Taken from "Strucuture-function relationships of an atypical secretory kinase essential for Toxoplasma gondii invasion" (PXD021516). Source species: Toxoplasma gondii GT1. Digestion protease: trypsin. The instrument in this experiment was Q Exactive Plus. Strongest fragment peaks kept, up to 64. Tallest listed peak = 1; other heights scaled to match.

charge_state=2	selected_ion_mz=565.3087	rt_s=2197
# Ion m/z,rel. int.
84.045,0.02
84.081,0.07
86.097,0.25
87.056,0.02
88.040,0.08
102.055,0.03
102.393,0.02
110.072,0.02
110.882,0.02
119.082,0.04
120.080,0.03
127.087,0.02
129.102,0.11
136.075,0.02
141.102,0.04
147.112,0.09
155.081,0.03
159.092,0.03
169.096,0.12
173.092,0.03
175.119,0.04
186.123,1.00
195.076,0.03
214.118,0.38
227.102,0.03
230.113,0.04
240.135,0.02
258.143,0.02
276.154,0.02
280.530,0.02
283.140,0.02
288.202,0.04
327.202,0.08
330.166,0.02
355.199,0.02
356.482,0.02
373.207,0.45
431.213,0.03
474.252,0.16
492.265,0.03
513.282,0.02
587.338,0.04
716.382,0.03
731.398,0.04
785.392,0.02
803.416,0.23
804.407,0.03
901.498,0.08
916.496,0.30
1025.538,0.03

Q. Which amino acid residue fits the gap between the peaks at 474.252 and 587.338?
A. Between the peaks lies a gap of 113.086, matching leucine or isoleucine (L/I), for which the residue mass is 113.084.

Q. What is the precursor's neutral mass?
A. Computed: 1128.603 Da. Method: (m/z − 1.00728) × 2.

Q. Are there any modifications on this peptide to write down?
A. Modifications to report: none.

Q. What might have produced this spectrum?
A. NVLSEITPEK
Confidence: 99%

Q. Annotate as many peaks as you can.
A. 84.045 [E-H2O immonium], 84.081 [K-NH3 immonium], 86.097 [L/I immonium], 87.056 [a1], 102.055 [E immonium], 129.102 [y1-H2O], 147.112 [y1], 186.123 [a2], 214.118 [b2], 227.102 [PE internal], 258.143 [y2-H2O], 276.154 [y2], 327.202 [b3], 330.166 [LSE internal], 355.199 [y3-H2O], 373.207 [y3], 431.213 [SEIT internal], 474.252 [y4], 587.338 [y5], 716.382 [y6], 803.416 [y7], 916.496 [y8]

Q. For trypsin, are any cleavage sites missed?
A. None.

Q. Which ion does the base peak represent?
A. The peak at m/z 186.123 comes from a2, that is, the first 2 residues (NV), charge 1+, minus CO.

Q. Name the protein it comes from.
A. Guanine nucleotide-binding protein (TGGT1_216880, A0A125YYR8), residues 270 to 279.